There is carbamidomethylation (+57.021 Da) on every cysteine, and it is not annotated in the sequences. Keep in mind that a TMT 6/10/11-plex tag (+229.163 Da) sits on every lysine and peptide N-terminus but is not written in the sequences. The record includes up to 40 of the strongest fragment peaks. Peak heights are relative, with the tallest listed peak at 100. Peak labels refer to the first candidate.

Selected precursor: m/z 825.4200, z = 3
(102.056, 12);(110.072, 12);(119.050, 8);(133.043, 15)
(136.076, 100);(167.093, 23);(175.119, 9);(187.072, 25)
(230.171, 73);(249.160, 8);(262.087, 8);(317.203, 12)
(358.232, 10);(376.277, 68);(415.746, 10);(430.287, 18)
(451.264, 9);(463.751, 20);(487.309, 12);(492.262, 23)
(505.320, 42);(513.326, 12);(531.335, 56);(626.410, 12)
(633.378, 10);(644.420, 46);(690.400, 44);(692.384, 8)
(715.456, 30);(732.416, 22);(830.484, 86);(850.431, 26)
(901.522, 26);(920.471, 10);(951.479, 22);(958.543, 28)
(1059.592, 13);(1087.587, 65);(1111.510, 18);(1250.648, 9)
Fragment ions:
- imm E, 102.056
- imm C(cam), 133.043
- imm Y, 136.076
- int AD, 187.072
- tag ion, 230.171
- int CT, 262.087
- b1, 317.203
- y1, 376.277
- b2, 430.287
- y2-H2O, 487.309
- y2, 505.320
- b3-H2O, 513.326
- b3, 531.335
- b4-H2O, 626.410
- y3, 633.378
- b4, 644.420
- y4, 690.400
- b5, 715.456
- b6, 830.484
- y5, 850.431
- b7, 901.522
- y6, 951.479
- b8, 958.543
- a9, 1059.592
- b9, 1087.587
- y7, 1111.510
- b10, 1250.648
Peptide call: SLTIADAGEYLCTCGQEK (99%)
Modified residues: only the fixed ones | Formula: C99[13C]8H174N24[15N]2O36S2 | Monoisotopic mass: 2473.2235 Da | Error: +5.9 ppm | Cleavages seen: 17 of 17 | From protein: Obscurin (Obscn, A2AAJ9) | Position in protein: 3853-3870 | Organism: Mus musculus | Stretches of unproven order: none

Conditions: The origin of the sample is Mus musculus. Experimental condition: material: skeletal muscle. enzyme=trypsin. Mass spectrometer used: Q Exactive HF.